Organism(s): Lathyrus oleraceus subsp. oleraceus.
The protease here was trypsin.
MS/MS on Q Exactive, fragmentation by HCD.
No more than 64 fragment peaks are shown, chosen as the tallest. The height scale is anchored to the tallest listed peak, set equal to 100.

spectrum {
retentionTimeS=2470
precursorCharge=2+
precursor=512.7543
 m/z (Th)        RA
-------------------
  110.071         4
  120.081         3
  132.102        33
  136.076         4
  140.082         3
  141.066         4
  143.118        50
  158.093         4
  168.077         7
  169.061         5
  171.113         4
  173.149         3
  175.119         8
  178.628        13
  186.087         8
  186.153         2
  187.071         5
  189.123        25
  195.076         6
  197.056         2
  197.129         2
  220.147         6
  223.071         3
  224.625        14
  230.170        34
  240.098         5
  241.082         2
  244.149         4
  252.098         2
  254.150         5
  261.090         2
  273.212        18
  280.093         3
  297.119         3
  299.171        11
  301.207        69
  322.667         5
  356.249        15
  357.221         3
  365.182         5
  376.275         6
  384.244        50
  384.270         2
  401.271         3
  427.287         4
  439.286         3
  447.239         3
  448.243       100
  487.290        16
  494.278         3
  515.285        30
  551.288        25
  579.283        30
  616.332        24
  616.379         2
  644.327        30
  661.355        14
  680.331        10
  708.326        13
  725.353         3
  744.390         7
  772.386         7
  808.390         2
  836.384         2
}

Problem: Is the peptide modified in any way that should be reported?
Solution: Yes. Reportable: a TMT 6/10/11-plex tag on the N-terminus and oxidation on M2.

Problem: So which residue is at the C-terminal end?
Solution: Leucine or isoleucine, i.e. L/I.

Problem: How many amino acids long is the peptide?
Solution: It contains 7 residues.

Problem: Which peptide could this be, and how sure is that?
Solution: [+229.1629]-AM[+15.9949]MEQGI, probability 0.99

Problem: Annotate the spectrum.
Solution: {"448.243": "b2", "301.207": "b1", "384.244": "b2-CH4SO", "230.170": "whole tag", "132.102": "y1", "579.283": "b3", "515.285": "b3-CH4SO", "644.327": "b4-CH4SO", "189.123": "y2", "551.288": "a3", "273.212": "a1", "708.326": "b4", "299.171": "y3-H2O", "680.331": "a4", "772.386": "b5-CH4SO", "171.113": "y2-H2O", "808.390": "a5", "836.384": "b5"}